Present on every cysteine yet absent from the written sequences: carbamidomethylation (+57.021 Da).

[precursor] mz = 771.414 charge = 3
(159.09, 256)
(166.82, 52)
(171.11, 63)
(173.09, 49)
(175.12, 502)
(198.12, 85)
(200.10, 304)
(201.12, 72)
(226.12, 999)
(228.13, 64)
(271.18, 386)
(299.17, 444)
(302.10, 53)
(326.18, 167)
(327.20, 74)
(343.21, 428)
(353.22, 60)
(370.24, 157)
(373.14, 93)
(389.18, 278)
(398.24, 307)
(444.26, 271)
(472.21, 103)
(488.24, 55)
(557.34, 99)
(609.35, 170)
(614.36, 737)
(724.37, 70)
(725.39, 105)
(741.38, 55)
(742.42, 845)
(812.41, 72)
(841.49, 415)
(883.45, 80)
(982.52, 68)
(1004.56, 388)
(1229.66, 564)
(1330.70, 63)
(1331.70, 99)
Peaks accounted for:
mz,ion
226.12,int(PQ)
742.42,y_7
614.36,y_6
1229.66,y_11
175.12,y_1
299.17,b_4
343.21,y_3
841.49,y_8
1004.56,y_9
271.18,a_4
398.24,b_5
200.10,b_3
389.18,int(PQY)
444.26,y_4
326.18,y_3-NH3
370.24,a_5
725.39,y_7-NH3
1331.70,y_12 isotope
557.34,y_5
373.14,int(DDAA)
198.12,int(PQ-CO)
883.45,b_10
327.20,int(AGVV)
201.12,int(VT)
812.41,b_9
982.52,b_11
228.13,int(VQ)
171.11,int(AV)
1330.70,y_12
741.38,b_8
302.10,int(DDA)
Possible identities:
1. AAGVVIDDAAVTPQYVQGLTPAR - low, 50%
2. AAGVVIDDAAVTPQYVQGITPAR - low, 50%

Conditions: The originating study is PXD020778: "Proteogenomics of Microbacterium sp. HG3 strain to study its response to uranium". The sample was obtained from Microbacterium sp. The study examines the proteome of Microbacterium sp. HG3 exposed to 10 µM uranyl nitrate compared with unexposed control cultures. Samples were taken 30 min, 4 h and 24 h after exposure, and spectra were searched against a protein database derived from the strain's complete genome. Sample details: strain: HG3. Digestion was done with trypsin. Mass spectrometer used: Q Exactive HF.